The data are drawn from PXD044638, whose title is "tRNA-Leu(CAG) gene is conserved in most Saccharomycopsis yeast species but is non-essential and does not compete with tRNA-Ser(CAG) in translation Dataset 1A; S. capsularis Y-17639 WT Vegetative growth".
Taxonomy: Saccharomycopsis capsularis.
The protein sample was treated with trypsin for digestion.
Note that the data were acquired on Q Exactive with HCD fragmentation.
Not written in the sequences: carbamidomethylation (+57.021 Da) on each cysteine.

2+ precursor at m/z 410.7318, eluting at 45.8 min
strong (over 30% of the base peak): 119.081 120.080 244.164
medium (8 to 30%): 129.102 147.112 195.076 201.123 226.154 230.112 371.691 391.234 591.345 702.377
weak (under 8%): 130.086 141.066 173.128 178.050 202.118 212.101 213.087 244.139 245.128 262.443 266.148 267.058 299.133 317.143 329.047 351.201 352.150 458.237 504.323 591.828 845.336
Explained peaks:
ion	m/z
y1 +K	147.112
y2 +P	244.164
y3 +F	391.234
y4 +L	504.323
y5 +S	591.345
b2 +TQ	230.112
b3 +S	317.143
y1-H2O	129.102
y1-NH3	130.086
y2-H2O	226.154
y6-NH3	702.377
y6-H2O++	351.201
b2-H2O	212.101
b2-NH3	213.087
b3-H2O	299.133
a2	202.118
internal SL-CO	173.128
internal SL	201.123
internal FP	245.128
imm. F	120.080
Candidates, best first:
* TQSLFPK (firm)
Monoisotopic mass: 819.4491 Da | Error: -0.0 ppm | Intensity explained: 73% | Cleavages seen: 5 of 6 | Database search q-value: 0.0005 | Protein: D-arabinitol 2-dehydrogenase [ribulose-forming] (DASC09_033790, A0AAV5QMT1) | Location: 2-8 | Residues the ladder does not order: T1-Q2